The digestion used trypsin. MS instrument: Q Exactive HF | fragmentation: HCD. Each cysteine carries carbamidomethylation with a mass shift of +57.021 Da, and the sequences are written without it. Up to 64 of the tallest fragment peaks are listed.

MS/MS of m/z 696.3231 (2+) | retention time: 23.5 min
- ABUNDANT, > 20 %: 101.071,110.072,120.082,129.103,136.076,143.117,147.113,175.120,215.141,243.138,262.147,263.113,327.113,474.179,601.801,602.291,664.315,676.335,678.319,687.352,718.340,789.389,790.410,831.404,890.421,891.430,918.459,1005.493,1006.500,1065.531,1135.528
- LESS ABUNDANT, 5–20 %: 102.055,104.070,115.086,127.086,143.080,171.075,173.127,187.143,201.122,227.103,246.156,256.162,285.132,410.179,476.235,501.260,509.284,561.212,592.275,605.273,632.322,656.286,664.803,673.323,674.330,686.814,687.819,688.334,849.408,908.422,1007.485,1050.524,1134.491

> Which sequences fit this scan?
(ac)-M(ox)HFSIPETESR
Estimated probability: 99%
Lower-ranked matches: n/a

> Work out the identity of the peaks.
102.06  E immonium
110.07  H immonium
120.08  F immonium
175.12  y1
262.15  y2
263.11  b2-64
327.11  b2
474.18  b3
561.21  b4
601.80  y10^2
656.29  b5-18
718.34  y6
918.46  y8
1065.53  y9

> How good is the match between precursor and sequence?
That is an error of +9.3 ppm, since the calculated m/z is 696.3166.

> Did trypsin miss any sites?
No missed sites.

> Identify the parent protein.
Sorting nexin-17 (SNX17, Q15036), residues 1 to 11.

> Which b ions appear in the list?
b2, b3 and b4.